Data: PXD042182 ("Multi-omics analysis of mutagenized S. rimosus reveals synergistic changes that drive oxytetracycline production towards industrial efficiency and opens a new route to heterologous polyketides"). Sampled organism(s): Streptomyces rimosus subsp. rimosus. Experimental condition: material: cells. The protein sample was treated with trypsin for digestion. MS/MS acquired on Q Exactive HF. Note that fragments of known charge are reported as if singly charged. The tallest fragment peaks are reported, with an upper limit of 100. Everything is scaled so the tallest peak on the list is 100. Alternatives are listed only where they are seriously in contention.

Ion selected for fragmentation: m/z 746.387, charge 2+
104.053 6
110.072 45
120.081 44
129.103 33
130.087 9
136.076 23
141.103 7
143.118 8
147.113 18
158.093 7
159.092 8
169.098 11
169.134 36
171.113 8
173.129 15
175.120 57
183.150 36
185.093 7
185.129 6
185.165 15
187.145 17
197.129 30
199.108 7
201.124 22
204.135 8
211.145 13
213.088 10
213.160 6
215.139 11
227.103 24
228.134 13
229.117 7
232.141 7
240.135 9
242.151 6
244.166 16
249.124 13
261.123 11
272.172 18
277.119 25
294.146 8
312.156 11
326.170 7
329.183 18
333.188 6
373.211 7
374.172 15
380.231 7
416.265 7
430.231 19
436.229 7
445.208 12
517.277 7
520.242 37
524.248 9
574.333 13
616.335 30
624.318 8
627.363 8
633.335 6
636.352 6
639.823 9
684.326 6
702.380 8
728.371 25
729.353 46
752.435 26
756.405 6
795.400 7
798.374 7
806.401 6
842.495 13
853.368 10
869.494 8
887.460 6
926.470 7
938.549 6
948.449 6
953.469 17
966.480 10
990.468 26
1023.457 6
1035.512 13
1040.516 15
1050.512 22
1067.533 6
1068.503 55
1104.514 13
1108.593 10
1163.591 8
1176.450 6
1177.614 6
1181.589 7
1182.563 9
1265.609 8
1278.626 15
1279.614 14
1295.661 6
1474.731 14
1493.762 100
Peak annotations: 129.10: y1-H2O; 130.09: y1-NH3; 136.08: immonium Y; 147.11: y1; 173.13: a2; 201.12: b2; 204.14: y2; 312.16: b3-NH3; 329.18: b3; 616.34: y6; 887.46: y9; 1050.51: y10; 1163.59: y11
Likeliest peptide: SIQLYGVDPDTVGK
Est. probability: 0.90
Calculated mass: 1490.7617 Da
Explained intensity: 15%
Bond coverage: 7 of 13
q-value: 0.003
Organism: Streptomyces rimosus
Precursor neutral mass: 1490.759 Da